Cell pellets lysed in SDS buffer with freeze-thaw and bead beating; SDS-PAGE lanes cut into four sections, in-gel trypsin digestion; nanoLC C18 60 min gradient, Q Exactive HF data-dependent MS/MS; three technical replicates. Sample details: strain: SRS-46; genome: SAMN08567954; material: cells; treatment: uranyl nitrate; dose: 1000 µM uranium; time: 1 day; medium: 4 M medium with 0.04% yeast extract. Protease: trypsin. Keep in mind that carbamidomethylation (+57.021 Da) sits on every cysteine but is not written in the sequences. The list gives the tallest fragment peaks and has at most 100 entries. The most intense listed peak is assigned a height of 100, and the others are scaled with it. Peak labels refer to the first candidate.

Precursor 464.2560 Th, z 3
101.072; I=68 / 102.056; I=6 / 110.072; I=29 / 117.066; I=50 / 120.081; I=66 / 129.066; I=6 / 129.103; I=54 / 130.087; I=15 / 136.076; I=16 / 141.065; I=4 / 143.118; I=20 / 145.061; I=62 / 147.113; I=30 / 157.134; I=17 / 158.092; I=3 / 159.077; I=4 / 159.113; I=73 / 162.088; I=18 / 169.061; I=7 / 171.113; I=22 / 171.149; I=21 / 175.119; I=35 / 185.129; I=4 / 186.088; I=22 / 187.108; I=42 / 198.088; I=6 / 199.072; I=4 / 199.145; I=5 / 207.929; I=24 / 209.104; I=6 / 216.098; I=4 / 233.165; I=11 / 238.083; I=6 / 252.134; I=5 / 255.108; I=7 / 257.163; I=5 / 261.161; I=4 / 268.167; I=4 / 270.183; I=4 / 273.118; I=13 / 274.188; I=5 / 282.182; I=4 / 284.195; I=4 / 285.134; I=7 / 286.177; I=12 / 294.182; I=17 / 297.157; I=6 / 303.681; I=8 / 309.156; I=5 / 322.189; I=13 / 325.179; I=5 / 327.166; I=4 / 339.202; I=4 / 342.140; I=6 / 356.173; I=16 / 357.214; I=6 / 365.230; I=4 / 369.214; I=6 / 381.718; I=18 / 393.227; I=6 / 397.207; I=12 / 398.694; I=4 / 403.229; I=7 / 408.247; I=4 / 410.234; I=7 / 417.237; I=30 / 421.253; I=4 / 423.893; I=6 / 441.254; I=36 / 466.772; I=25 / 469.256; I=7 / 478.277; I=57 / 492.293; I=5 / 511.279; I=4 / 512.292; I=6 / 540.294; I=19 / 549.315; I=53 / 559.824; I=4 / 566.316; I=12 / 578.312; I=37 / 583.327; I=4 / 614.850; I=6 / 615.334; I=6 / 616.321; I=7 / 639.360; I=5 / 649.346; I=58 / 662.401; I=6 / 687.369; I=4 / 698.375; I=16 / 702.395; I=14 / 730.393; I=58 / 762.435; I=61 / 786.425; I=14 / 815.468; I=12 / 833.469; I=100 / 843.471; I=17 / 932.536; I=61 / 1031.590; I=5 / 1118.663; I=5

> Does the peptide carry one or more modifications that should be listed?
No, nothing to report.

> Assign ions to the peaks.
{"y1": 147.11, "y2": 294.18, "y3": 441.25, "y4": 578.31, "y5": 649.35, "y5++": 325.18, "y6": 762.44, "y6++": 381.72, "y7": 833.47, "y7++": 417.24, "y8": 932.54, "y8++": 466.77, "y9": 1031.59, "y10++": 559.82, "b2": 145.06, "b3": 273.12, "y1-H2O": 129.10, "y1-NH3": 130.09, "y11-H2O++": 614.85, "y11-NH3++": 615.33, "b3-H2O": 255.11, "b4-H2O": 342.14, "b11-H2O++": 540.29, "a2": 117.07, "internal VA-CO": 143.12, "internal AL-CO": 157.13, "internal GQ-CO": 158.09, "internal SV-CO": 159.11, "internal VA": 171.11, "internal VV-CO": 171.15, "internal AL": 185.13, "internal GQ": 186.09, "internal SV": 187.11, "internal QS-H2O": 198.09, "internal VV": 199.15, "internal AH": 209.10, "internal QS": 216.10, "internal SVV-H2O": 268.17, "internal VVA": 270.18, "internal VAL": 284.20, "internal HF": 285.13, "internal SVV": 286.18, "internal LAH": 322.19, "internal AHF": 356.17, "internal SVVA": 357.21, "internal ALAH": 393.23, "internal LAHF": 469.26, "imm Q": 101.07, "imm H": 110.07, "imm F": 120.08}

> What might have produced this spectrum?
SGQSVVALAHFFK (confidence 0.99)
Probably mixed in: FIRPSELAGFVR (3+, m/z 464.60): y1 175.12, b2 261.16, y2 274.19, y3 421.25, y4 478.28, y5 549.32, y6 662.40, b6 730.39, b7 843.47